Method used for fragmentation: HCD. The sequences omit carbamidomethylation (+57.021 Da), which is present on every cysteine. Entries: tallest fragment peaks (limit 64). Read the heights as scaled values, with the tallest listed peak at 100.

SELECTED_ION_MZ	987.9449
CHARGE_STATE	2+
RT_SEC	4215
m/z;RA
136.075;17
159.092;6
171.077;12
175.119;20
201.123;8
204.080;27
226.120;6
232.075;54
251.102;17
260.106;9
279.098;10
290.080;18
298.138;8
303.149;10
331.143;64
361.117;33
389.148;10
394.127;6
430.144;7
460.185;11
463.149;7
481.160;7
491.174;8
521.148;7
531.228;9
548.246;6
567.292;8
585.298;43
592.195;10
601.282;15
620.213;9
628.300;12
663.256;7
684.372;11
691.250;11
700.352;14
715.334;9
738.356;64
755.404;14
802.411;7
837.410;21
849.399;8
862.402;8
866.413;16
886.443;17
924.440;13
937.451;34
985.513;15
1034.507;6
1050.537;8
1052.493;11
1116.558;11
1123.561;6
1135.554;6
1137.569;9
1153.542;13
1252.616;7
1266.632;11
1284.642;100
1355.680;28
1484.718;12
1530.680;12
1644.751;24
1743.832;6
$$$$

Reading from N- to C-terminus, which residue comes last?
Leucine or isoleucine (L/I)

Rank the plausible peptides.
* CAVCEAPAMVMAVHSQTI | secure

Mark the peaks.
{"a2": 204.08, "b2": 232.08, "int(VC)": 260.11, "int(CE)": 290.08, "int(EAP)": 298.14, "a3": 303.15, "b3": 331.14, "int(CEA)": 361.12, "int(VCE)": 389.15, "int(AVCE)": 460.19, "b4": 491.17, "y5-H2O": 567.29, "y5": 585.30, "int(PAMVMA)": 601.28, "b5": 620.21, "a6": 663.26, "y6": 684.37, "b6": 691.25, "y7": 755.40, "y8": 886.44, "y9": 985.51, "y10": 1116.56, "y12-H2O": 1266.63, "y12": 1284.64, "y13": 1355.68, "y14": 1484.72, "y15": 1644.75, "y16": 1743.83}

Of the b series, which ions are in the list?
b2, b3, b4, b5 and b6.